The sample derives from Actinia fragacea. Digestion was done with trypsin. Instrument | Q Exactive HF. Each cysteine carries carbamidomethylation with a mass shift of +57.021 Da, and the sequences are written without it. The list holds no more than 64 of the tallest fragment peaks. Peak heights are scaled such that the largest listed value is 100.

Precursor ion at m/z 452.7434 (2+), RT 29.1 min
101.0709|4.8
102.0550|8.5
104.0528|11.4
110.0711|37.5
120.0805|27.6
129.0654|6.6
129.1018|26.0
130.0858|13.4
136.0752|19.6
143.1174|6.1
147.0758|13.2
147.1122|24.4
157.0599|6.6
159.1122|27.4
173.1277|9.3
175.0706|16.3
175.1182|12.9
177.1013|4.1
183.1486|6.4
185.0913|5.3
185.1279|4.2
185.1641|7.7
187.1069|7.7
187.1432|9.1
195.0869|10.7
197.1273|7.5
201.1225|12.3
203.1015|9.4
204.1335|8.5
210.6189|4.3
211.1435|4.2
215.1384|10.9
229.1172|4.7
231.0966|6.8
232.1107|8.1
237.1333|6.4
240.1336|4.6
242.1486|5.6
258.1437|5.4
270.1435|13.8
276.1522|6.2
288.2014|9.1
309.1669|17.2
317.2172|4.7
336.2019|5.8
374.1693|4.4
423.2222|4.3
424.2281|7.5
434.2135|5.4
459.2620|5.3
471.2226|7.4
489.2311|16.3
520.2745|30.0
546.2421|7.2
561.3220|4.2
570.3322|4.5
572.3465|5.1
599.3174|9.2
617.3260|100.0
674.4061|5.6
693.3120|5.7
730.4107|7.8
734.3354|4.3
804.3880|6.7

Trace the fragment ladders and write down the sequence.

From precursor m/z 452.7434 and charge 2+, the neutral mass comes to 903.472 Da.

Reading from the C-terminal end, the y series starts at water plus a proton (19.018):
y1 147.1122: +128.0944 = K
y2 276.1522: +129.0400 = E
y3 423.2222: +147.0700 = F
y4 520.2745: +97.0523 = P
y5 617.3260: +97.0515 = P
y6 730.4107: +113.0847 = L/I
Final y -> MH+: 174.07 = a mass that would fit S + S

Combined: {174.07}LPPFEK. These steps give only the mass of each gap. I and L are not distinguished.

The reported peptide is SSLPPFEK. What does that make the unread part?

- SS: calculated 174.064, observed 174.07
Total: 903.470 Da calculated, 903.472 Da from the precursor.

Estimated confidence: 99%
Fragment ions:
- 617.3260: y5
- 520.2745: y4
- 120.0805: imm. F
- 129.1018: y1-18
- 147.1122: y1
- 309.1669: y5^2
- 175.0706: b2
- 270.1435: b3-18
- 130.0858: y1-17
- 147.0758: a2
- 201.1225: int. SL
- 173.1277: int. SL-28
- 599.3174: y5-18
- 102.0550: imm. E
- 730.4107: y6
- 471.2226: int. PPFE
- 157.0599: b2-18
- 183.1486: int. LP-28
- 276.1522: y2
- 258.1437: y2-18
- 374.1693: int. PFE
- 423.2222: y3
- 211.1435: int. LP